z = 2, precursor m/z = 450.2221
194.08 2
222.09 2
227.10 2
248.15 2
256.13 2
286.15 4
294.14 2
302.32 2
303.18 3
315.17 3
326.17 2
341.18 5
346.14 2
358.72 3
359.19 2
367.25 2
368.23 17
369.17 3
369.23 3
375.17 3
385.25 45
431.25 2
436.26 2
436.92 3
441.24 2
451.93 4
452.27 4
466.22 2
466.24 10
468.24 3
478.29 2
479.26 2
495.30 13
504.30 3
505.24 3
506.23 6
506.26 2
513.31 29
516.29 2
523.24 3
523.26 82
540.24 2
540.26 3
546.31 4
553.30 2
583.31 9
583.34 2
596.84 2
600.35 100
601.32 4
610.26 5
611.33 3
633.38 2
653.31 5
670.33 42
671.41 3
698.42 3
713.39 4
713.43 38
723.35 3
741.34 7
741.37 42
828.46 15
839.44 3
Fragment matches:
| m/z | ion |
|---|---|
| 303.18 | y3+ +GAR |
| 466.24 | y4+ +Y |
| 523.26 | y5+ +G |
| 670.33 | y6+ +F |
| 741.37 | y7+ +A |
| 506.23 | y5-NH3+ |
| 653.31 | y6-NH3+ |
Best candidate: SAAFGYGAR - 99%
Chemical formula: C40H58N12O12 | Intensity explained: 32% | Bonds covered: 5 of 8 | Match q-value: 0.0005 | Protein match: Probable cytosol aminopeptidase (pepA, A0A0H3C759) | Precursor neutral mass: 898.430 Da | Order not shown by the fragments: S1-A2, G7-R9
Likely co-fragmented peptide: ADLSQPIR, 2+, precursor 450.25. Ions: y3+ 385.25, y4+ 513.31, y5+ 600.35, y6+ 713.43, y7+ 828.46

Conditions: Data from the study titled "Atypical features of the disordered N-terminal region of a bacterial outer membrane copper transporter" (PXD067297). The sample was sourced from Caulobacter vibrioides NA1000. The sample: strain: NA1000; medium: PYE. The enzyme used for digestion was trypsin. The instrument used was timsTOF Pro.